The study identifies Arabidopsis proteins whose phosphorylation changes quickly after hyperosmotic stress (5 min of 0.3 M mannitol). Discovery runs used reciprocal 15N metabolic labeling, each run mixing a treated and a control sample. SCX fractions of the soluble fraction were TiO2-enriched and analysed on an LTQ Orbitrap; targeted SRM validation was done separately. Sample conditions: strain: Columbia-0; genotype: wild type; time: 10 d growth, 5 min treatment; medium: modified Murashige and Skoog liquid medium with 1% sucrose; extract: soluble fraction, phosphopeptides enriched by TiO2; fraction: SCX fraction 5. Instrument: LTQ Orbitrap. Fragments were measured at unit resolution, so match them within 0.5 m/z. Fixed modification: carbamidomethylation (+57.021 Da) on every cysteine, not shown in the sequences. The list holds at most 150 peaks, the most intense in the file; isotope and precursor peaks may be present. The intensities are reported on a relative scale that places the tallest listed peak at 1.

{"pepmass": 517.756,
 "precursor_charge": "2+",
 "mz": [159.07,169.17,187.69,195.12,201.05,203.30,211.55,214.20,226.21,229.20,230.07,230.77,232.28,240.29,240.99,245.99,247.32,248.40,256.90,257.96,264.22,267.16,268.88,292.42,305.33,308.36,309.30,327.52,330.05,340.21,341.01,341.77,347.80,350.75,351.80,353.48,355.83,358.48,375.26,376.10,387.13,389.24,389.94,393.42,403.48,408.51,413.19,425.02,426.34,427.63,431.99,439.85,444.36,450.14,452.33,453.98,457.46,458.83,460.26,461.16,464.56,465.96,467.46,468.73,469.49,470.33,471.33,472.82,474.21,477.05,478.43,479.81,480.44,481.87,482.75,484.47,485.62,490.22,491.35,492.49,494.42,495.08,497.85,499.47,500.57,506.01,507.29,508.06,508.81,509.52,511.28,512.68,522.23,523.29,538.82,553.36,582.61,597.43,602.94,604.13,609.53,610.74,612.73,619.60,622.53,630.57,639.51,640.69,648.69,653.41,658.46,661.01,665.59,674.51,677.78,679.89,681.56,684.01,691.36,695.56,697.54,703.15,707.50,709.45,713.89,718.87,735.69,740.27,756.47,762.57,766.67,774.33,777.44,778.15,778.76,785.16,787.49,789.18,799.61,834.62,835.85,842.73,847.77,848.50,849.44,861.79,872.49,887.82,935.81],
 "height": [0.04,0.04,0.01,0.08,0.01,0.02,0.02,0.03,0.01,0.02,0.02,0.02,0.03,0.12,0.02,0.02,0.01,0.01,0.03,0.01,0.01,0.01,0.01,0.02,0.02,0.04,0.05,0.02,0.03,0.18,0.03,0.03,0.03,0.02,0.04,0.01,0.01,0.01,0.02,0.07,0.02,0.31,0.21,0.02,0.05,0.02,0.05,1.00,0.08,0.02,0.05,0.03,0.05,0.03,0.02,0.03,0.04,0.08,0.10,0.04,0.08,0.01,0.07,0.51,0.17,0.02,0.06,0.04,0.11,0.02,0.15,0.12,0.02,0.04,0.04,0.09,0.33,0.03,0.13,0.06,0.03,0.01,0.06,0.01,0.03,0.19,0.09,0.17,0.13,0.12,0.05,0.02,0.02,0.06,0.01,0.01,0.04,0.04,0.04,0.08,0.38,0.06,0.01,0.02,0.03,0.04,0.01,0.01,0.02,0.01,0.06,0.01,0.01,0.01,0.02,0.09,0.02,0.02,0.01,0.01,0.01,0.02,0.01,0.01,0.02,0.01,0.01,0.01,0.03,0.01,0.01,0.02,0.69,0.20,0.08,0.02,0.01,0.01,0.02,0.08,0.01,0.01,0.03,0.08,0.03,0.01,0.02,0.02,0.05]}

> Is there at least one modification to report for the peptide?
Yep: phosphorylation on S8.

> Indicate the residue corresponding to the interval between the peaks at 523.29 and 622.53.
A gap of 99.24 fits valine (V), residue mass 99.07.

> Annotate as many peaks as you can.
y8++ at 425.02 | y7 at 777.44 | precursor-H3PO4++ at 468.73 | y5 at 609.53 | y7++ at 389.24 | precursor-H2O++ at 508.81 | b3-H2O at 240.29 | b5 at 426.34 | y8 at 848.50 | b6 at 523.29 | y5-H3PO4 at 511.28 | y3 at 413.19 | b2-H2O at 169.17 | y8 isotope at 849.44 | b7 at 622.53

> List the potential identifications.
#1 VSAPAPVS[Phospho]AR (prob. 0.99)

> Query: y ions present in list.
y3, y5, y7 and y8.

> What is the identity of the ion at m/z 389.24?
The peak at m/z 389.24 is y7++: the last 7 residues (PAPVSAR), charge 2+.

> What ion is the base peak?
The ion observed at m/z 425.02 is y8++. It represents the last 8 residues (APAPVSAR), charge 2+.

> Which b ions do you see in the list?
b5, b6 and b7.